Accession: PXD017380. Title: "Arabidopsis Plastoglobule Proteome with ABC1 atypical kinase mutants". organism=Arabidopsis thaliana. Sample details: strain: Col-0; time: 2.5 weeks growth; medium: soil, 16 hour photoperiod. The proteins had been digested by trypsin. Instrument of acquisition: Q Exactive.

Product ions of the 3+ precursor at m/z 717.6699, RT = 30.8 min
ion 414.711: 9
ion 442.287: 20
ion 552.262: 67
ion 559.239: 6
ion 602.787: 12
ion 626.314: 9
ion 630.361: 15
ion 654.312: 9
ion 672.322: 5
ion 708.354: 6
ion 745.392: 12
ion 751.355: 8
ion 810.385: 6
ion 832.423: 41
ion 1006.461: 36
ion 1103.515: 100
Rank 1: SDPSATLSSTTPC(pam)SDSTPLGR 0.40
Measured neutral mass: 2149.988 Da
Ion assignments: y10 1103.515, y10(2+) 552.262, y8 832.423, y9 1006.461, y6 630.361, y7 745.392, y11(2+) 602.787, b7-18 654.312, b6 559.239, b7 672.322